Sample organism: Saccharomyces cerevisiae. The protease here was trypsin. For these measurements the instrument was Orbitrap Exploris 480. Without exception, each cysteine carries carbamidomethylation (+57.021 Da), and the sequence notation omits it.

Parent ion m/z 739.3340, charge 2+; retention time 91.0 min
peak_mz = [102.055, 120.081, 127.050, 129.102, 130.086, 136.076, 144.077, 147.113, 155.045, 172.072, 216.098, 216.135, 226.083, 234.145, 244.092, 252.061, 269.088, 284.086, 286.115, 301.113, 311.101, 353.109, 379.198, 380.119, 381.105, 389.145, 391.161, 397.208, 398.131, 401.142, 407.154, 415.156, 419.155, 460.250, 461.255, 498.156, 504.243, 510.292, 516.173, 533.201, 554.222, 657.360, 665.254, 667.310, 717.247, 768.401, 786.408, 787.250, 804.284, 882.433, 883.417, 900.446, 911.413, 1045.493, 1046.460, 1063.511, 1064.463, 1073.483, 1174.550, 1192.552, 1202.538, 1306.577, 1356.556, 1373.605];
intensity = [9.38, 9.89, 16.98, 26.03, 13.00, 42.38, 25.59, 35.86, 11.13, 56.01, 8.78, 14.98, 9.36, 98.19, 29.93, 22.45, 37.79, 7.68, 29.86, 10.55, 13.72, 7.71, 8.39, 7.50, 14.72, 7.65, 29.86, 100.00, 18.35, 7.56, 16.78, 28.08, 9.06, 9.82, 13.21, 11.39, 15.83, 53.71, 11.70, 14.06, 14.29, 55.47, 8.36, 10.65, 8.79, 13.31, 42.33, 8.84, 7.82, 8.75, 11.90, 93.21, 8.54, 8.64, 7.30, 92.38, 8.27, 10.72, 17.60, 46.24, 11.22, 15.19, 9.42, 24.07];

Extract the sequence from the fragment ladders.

The neutral mass is 1476.653 Da for the 2+ precursor at m/z 739.3340.

Here is the y series, read from the C-terminus and starting from water plus a proton (19.018):
y1 147.113: +128.095 = K
y2 234.145: +87.032 = S
y3 397.208: +163.063 = Y
y4 510.292: +113.084 = L/I
y5 657.360: +147.068 = F
y6 786.408: +129.048 = E
y7 900.446: +114.038 = N
y8 1063.511: +163.065 = Y
y9 1192.552: +129.041 = E
Difference between MH+ and the last y ion: 285.11 = an open gap

Reading the b ions from the N-terminus, with a proton (1.007) as the start:
b2 172.072: +171.065 = a gap that could be G + N
b3 286.115: +114.043 = N
b4 415.156: +129.041 = E

These steps get as far as {171.065}NEYNEFLYSK, leaving the gaps open. I and L are not distinguished.

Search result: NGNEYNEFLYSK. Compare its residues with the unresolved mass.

171.065: NG, 171.064 by calculation
The peptide's calculated mass is 1476.652 Da.

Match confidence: 99%
Matched peaks:
397.21: y3
234.15: y2
900.45: y7
1063.51: y8
172.07: b2
657.36: y5
510.29: y4
1192.55: y9
136.08: Imm-Y
786.41: y6
269.09: b3-NH3
147.11: y1
244.09: internal-NE
286.12: b3
391.16: internal-NEF
415.16: b4
129.10: y1-H2O
144.08: a2
398.13: b4-NH3
1174.55: y9-H2O
407.15: internal-NEY
504.24: internal-NEFL
216.14: y2-H2O
554.22: internal-YNEF
130.09: y1-NH3
883.42: y7-NH3
155.05: b2-NH3
301.11: internal-GNE
120.08: Imm-F
102.06: Imm-E
226.08: internal-NE-H2O
216.10: internal-NE-CO
882.43: y7-H2O
1045.49: y8-H2O
379.20: y3-H2O
804.28: b7-NH3
389.15: internal-NEY-H2O